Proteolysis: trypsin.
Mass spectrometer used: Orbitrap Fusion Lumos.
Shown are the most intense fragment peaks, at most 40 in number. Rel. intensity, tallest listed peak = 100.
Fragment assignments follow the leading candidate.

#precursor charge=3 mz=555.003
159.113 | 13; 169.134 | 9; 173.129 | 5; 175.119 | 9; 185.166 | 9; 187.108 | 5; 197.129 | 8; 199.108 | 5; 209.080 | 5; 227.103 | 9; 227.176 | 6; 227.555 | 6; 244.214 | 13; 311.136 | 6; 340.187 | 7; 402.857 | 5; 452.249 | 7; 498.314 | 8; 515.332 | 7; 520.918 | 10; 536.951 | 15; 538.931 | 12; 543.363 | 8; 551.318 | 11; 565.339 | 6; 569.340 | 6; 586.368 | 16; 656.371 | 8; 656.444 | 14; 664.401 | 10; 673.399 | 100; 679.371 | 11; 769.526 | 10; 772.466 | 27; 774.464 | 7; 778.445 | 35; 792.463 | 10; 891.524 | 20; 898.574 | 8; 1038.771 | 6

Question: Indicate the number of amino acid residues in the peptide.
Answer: Residue count: 16.

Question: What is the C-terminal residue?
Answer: The residue is arginine (R).

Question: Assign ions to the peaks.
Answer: 175.12 = y1 +R, 515.33 = y4 +QLV, 586.37 = y5 +A, 673.40 = y6 +S, 772.47 = y7 +V, 197.13 = b2 +VP, 452.25 = b5 +PGT, 551.32 = b6 +V, 664.40 = b7 +L, 778.45 = b8 +N, 891.52 = b9 +L, 569.34 = y5-NH3, 656.37 = y6-NH3, 169.13 = a2, 159.11 = int(VS-CO), 187.11 = int(VS)

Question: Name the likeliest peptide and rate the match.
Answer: VPPGTVLNLVSAQLVR, confident

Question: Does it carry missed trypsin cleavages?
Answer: Missed sites: 0.